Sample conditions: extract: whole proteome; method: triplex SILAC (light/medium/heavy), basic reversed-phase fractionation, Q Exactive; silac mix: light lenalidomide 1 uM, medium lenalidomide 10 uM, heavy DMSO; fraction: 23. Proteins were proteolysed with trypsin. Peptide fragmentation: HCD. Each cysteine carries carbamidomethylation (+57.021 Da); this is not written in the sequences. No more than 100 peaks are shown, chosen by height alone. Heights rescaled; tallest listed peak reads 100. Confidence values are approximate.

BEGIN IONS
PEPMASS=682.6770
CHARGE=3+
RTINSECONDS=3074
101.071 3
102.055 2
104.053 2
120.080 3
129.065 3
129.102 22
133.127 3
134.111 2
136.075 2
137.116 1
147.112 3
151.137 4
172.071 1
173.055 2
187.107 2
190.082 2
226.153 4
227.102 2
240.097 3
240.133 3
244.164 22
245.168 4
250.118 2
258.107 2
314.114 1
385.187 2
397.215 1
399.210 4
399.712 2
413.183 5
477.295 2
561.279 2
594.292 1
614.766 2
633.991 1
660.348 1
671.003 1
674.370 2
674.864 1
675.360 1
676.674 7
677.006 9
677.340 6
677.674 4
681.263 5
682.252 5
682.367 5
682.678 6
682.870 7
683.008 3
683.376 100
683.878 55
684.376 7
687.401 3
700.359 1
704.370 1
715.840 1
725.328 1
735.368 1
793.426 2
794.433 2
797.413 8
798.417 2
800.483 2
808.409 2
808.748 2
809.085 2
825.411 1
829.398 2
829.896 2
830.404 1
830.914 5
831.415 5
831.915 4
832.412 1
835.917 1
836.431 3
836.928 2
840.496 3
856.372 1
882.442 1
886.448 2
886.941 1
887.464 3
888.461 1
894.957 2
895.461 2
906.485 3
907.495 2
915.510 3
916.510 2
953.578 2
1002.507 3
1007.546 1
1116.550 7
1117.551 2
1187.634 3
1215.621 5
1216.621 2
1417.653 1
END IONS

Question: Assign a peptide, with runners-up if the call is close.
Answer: EQKPEMMEKDLSSGLVPK
Estimated confidence: very strong, 99%

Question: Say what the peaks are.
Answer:
- imm Q, 101.071
- a1, 102.055
- imm M, 104.053
- y1-H2O, 129.102
- y1, 147.112
- y2-H2O, 226.153
- b2-H2O, 240.097
- y2, 244.164
- y2 isotope, 245.168
- b2, 258.107
- b10-H2O++, 614.766
- precursor-H2O+++, 676.674
- precursor-H2O+++ isotope, 677.006
- precursor-H2O+++ 2nd isotope, 677.340
- precursor-H2O+++ 3rd isotope, 677.674
- precursor+++, 682.678
- precursor+++ isotope, 683.008
- y7, 687.401
- b6-H2O, 725.328
- y8, 800.483
- y15++, 830.914
- y15++ isotope, 831.415
- y15++ 2nd isotope, 831.915
- y15++ 3rd isotope, 832.412
- b7-H2O, 856.372
- y16-NH3++, 886.448
- y16-NH3++ isotope, 886.941
- y16++, 894.957
- y16++ isotope, 895.461
- y9, 915.510
- y9 isotope, 916.510

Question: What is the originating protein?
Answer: Transcription termination factor 2 (TTF2, Q9UNY4), residues 168 to 185.

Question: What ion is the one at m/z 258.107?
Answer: What appears at m/z 258.107 is b2, namely the first 2 residues (EQ), charge 1+.